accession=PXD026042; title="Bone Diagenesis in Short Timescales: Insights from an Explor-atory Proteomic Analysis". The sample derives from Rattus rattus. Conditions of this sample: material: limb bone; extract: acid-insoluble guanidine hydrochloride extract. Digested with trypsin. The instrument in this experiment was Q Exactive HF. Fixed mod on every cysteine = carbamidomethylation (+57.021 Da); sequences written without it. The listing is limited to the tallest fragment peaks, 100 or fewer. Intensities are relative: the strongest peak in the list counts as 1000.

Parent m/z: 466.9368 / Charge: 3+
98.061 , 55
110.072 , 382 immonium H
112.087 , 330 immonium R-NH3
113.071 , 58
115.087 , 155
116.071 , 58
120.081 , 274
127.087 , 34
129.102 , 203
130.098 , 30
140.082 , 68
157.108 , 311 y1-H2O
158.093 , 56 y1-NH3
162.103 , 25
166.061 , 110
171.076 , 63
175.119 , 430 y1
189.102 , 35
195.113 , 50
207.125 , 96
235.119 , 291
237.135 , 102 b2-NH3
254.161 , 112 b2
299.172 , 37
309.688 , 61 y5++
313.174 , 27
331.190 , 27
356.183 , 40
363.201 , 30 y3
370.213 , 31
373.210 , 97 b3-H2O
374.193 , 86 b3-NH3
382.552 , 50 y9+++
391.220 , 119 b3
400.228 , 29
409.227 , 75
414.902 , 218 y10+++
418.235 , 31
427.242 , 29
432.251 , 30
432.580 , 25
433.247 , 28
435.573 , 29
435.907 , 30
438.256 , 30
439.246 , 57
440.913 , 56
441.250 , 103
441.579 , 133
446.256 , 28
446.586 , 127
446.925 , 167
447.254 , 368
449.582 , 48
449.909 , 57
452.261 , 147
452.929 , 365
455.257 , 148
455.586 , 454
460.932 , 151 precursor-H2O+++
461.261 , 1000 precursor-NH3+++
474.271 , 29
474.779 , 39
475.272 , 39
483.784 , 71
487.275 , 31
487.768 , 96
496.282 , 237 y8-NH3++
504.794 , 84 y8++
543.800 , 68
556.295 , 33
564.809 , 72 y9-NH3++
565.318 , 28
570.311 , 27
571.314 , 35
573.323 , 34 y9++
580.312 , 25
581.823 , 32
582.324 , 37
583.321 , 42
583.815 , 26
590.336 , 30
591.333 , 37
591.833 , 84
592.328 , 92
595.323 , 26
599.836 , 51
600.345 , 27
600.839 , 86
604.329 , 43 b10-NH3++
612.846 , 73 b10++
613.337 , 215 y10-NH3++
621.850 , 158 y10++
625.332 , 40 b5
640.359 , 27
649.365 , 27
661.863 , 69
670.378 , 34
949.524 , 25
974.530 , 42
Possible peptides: {"RPHPHRRVSTR": "confident"}
Mass error: +1.5 ppm; Intensity explained: 44%; Backbone bonds with an ion: 7 of 10; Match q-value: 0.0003; Source protein: Matrix extracellular phosphoglycoprotein (Mepe, Q9ES02); Residues: 406-416; Stretches of unproven order: P4-H5, R7-V8, S9-T10